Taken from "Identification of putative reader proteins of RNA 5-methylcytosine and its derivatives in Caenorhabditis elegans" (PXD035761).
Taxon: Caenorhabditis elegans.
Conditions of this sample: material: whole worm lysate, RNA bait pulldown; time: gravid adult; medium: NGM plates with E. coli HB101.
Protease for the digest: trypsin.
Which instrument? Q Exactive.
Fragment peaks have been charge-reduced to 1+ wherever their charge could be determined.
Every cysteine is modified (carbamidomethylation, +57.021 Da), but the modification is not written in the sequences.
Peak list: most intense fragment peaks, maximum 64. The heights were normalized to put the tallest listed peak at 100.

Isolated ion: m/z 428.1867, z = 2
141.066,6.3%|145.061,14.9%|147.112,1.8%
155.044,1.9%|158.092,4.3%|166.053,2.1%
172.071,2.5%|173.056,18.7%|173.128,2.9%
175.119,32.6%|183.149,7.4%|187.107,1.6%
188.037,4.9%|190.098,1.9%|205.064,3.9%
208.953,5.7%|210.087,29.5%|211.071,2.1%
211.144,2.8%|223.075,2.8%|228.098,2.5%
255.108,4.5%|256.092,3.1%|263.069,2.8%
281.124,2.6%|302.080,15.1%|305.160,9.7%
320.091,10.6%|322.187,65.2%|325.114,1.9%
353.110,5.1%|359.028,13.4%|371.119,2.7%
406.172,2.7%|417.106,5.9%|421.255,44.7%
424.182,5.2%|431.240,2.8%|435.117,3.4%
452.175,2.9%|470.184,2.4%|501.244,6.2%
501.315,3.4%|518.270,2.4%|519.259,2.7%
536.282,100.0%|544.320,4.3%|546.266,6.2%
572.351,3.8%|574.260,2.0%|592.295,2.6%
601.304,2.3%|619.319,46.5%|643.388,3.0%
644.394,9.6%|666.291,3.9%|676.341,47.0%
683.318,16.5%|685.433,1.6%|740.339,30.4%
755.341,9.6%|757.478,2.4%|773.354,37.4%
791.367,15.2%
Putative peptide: N(+0.98)GM(+15.99)DVFR
Estimated confidence: 0.99
Close rivals: nothing close
PTMs: deamidation on N1 and oxidation on M3
Formula: C35H54N10O13S
Theoretical neutral mass: 854.3593 Da
Mass error: -0.5 ppm
Intensity explained: 68%
From protein: Pyruvate carboxylase 1 (pyc-1, O17732)
Protein positions: 665-671
Species: Caenorhabditis elegans
Neutral mass: 854.359 Da
Fragment ions:
141.066,6.3% unassigned|145.061,14.9% a2|147.112,1.8% unassigned
155.044,1.9% b2-H2O|158.092,4.3% y1-NH3|166.053,2.1% unassigned
172.071,2.5% unassigned|173.056,18.7% b2|173.128,2.9% unassigned
175.119,32.6% y1|183.149,7.4% unassigned|187.107,1.6% unassigned
188.037,4.9% unassigned|190.098,1.9% unassigned|205.064,3.9% internal GM(+15.99)
208.953,5.7% unassigned|210.087,29.5% unassigned|211.071,2.1% unassigned
211.144,2.8% unassigned|223.075,2.8% unassigned|228.098,2.5% unassigned
255.108,4.5% unassigned|256.092,3.1% b3-CH4SO|263.069,2.8% internal M(+15.99)D
281.124,2.6% unassigned|302.080,15.1% b3-H2O|305.160,9.7% y2-NH3
320.091,10.6% b3|322.187,65.2% y2|325.114,1.9% unassigned
353.110,5.1% unassigned|359.028,13.4% unassigned|371.119,2.7% b4-CH4SO
406.172,2.7% unassigned|417.106,5.9% b4-H2O|421.255,44.7% y3
424.182,5.2% unassigned|431.240,2.8% unassigned|435.117,3.4% b4
452.175,2.9% unassigned|470.184,2.4% b5-CH4SO|501.244,6.2% unassigned
501.315,3.4% unassigned|518.270,2.4% y4-H2O|519.259,2.7% y4-NH3
536.282,100.0% y4|544.320,4.3% unassigned|546.266,6.2% unassigned
572.351,3.8% unassigned|574.260,2.0% unassigned|592.295,2.6% unassigned
601.304,2.3% unassigned|619.319,46.5% y5-CH4SO|643.388,3.0% unassigned
644.394,9.6% unassigned|666.291,3.9% y5-NH3|676.341,47.0% y6-CH4SO
683.318,16.5% y5|685.433,1.6% unassigned|740.339,30.4% y6
755.341,9.6% unassigned|757.478,2.4% unassigned|773.354,37.4% unassigned
791.367,15.2% unassigned